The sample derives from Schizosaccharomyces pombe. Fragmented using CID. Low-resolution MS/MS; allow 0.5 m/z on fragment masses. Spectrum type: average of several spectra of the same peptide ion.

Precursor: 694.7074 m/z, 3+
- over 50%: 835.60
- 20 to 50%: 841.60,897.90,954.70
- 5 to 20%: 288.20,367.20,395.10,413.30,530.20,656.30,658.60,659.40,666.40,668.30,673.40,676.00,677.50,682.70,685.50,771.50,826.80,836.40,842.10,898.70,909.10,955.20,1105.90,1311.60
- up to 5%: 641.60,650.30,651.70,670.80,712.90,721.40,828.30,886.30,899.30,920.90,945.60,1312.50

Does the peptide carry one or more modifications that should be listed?
No, none.

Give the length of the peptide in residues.
19 residues long.

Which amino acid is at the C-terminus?
The residue is arginine (R).

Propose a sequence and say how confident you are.
  ELGIPTANISEDAIQELLR, 0.99

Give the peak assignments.
y15 2+ (835.60) | b17 2+ (897.90) | b18 2+ (954.70) | b16 2+ (841.60) | y5 (658.60) | y15-H2O 2+ or y15-NH3 2+ (826.80) | y4 (530.20) | b4-H2O (395.10) | y2 (288.20) | y6 (771.50) | b4 (413.30) | y5 13C (659.40) | b13 2+ (656.30) | b13 (1311.60) | b14 2+ (712.90) | b13 13C (1312.50) | b18-H2O 2+ (945.60)